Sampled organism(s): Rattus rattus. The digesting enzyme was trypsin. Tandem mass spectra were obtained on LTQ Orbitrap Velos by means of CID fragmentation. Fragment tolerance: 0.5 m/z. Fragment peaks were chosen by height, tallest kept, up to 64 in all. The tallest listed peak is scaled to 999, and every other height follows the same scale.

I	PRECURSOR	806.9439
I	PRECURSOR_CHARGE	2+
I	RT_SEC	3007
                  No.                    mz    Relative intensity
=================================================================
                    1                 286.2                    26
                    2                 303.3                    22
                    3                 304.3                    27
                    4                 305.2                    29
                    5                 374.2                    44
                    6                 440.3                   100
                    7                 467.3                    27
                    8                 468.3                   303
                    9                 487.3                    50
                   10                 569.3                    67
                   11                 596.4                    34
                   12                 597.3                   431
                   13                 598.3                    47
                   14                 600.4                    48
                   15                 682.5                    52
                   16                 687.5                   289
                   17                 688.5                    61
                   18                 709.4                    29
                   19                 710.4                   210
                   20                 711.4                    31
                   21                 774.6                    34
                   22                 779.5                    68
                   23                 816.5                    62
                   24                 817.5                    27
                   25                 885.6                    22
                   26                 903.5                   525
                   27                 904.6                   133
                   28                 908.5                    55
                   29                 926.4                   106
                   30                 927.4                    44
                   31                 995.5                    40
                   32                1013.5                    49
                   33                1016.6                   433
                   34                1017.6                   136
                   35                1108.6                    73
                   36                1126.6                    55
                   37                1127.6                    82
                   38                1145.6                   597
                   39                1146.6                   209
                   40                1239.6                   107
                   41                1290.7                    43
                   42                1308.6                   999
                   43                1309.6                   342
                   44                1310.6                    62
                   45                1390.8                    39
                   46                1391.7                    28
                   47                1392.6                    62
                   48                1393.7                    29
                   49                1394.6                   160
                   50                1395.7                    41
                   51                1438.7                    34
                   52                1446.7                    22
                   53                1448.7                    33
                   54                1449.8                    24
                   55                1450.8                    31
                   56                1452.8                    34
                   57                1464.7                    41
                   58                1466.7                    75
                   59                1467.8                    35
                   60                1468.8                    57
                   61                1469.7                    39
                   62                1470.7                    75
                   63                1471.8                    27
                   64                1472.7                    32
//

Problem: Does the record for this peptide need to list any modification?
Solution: Reportable modification: yes; an iTRAQ 8-plex tag on the N-terminus.

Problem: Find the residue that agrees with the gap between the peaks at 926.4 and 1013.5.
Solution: With a residue mass of 87.0, serine (S) matches the gap of 87.1.

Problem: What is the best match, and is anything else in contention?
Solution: (itraq8)-YEISESLLAQR
ID confidence: secure

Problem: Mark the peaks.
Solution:
303.3,y_2
374.2,y_3
487.3,y_4
600.4,y_5
687.5,y_6
816.5,y_7
903.5,y_8
1016.6,y_9
1145.6,y_10
468.3,b_1
597.3,b_2
710.4,b_3
926.4,b_5
1013.5,b_6
1126.6,b_7
1239.6,b_8
1438.7,b_10
286.2,y_2-NH3
1127.6,y_10-H2O
779.5,b_4-H2O
908.5,b_5-H2O
995.5,b_6-H2O
1108.6,b_7-H2O
440.3,a_1
569.3,a_2
682.5,a_3
598.3,b_2 M+1
688.5,y_6 M+1
711.4,b_3 M+1
817.5,y_7 M+1
904.6,y_8 M+1
927.4,b_5 M+1
1017.6,y_9 M+1
1146.6,y_10 M+1